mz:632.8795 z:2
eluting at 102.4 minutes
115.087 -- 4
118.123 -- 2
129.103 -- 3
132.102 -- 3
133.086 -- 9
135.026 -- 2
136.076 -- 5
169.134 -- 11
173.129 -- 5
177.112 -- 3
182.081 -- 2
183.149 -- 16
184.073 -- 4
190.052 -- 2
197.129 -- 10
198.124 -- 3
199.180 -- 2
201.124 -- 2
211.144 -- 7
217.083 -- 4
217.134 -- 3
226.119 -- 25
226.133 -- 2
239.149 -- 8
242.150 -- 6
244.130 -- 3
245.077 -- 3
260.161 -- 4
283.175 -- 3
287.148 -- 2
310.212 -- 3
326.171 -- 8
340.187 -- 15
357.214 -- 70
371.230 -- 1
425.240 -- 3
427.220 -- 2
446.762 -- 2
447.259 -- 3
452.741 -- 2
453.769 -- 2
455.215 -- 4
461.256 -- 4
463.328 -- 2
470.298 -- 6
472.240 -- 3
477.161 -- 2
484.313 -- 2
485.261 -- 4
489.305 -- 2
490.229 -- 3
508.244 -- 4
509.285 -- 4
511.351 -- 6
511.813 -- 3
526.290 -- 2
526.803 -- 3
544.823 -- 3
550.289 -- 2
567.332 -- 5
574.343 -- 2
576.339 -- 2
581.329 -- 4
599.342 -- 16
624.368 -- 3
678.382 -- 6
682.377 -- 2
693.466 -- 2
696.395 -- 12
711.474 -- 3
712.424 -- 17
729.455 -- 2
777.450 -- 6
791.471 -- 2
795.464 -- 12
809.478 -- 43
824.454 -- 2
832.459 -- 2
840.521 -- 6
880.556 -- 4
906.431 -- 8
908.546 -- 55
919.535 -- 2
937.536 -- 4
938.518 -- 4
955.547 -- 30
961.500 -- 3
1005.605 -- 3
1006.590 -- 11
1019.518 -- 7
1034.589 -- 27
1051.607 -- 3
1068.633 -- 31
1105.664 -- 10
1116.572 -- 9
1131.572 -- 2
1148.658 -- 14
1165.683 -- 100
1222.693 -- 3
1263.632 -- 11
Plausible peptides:
* VPLDEKLLPQL 0.99
Elemental formula: C59H101N13O17
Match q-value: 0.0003
Protein match: Arylsulfatase B (ARSB, P15848)
Protein's organism: Homo sapiens
Neutral mass: 1263.744 Da
Matched peaks:
y1 132.102
a2 169.134
internal-PL-CO 183.149
b2 197.129
internal-PQ-CO 198.124
internal-PL 211.144
internal-DE-CO 217.083
internal-PQ 226.119
y2-H2O 242.150
internal-DE 245.077
y2 260.161
b3 310.212
internal-PLD 326.171
y3-NH3 340.187
y3 357.214
internal-EKL 371.230
b4 425.240
internal-PLDE 455.215
y4 470.298
internal-EKLL 484.313
b10^2+ 567.332
y10-H2O^2+ 574.343
precursor-NH3^2+ 624.368
b6 682.377
internal-PLDEKL 696.395
y6 711.474
b7-H2O 777.450
b7 795.464
y7 840.521
a8 880.556
b8 908.546
y8-H2O 937.536
y8-NH3 938.518
y8 955.547
b9 1005.605
y9-NH3 1051.607
y9 1068.633
y10-NH3 1148.658
y10 1165.683

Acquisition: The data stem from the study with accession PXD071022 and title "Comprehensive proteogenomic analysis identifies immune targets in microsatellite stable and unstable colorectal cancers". Species sampled: Homo sapiens. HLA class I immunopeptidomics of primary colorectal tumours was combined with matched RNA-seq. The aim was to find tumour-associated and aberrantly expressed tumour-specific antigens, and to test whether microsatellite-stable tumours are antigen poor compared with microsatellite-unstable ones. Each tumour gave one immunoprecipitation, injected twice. Recorded for this sample: material: primary tumor tissue (rectum); clinical group: rectum adenocarcinoma; extract: HLA class I peptides (W6/32 immunoprecipitation). Protease treatment was omitted before the peptides were measured. MS used: Orbitrap Ascend.